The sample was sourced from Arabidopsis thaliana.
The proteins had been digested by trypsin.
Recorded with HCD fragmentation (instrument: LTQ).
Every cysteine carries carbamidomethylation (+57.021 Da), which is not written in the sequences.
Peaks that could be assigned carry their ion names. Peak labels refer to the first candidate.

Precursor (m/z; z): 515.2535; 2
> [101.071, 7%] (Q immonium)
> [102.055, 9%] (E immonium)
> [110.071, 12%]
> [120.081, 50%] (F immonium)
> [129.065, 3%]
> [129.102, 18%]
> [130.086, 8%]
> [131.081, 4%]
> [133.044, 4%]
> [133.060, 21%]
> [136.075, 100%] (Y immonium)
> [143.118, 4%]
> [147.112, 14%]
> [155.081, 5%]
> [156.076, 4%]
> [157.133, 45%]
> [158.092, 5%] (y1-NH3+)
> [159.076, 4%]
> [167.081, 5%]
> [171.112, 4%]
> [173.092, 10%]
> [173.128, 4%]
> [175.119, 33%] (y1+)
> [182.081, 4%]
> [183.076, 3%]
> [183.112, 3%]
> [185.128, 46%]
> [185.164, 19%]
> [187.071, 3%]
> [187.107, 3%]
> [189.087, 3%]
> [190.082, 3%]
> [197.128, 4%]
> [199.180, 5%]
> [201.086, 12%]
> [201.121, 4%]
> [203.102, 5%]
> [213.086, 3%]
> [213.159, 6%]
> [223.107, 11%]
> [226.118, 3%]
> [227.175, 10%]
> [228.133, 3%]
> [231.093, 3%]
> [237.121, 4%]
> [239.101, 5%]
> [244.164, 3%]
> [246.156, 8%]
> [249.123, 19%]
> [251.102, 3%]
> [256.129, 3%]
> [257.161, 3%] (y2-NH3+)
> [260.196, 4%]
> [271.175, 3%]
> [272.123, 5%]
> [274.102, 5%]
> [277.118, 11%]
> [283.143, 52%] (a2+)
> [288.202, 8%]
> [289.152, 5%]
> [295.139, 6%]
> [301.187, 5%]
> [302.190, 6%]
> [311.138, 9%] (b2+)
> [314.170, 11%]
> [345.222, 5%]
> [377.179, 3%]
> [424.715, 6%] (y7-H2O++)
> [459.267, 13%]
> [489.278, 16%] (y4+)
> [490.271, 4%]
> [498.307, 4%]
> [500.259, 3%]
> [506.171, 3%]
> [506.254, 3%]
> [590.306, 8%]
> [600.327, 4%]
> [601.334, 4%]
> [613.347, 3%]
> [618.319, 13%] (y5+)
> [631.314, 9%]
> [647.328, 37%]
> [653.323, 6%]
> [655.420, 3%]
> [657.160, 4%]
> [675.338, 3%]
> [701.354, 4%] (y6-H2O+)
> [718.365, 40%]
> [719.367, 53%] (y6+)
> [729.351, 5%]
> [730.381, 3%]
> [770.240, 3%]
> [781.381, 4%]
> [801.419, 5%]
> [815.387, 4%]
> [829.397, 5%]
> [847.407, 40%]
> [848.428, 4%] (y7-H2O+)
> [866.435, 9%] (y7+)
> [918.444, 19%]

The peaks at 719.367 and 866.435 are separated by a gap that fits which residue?
Gap 147.068: phenylalanine (F), residue mass 147.068.

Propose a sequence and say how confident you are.
YFTESQVR (firm)

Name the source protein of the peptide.
Splicing factor U2af large subunit A (U2AF65A, O23212), residues 369 to 376; the same sequence is also encoded elsewhere (other genes: 3).

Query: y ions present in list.
y1, y4, y5, y6 and y7.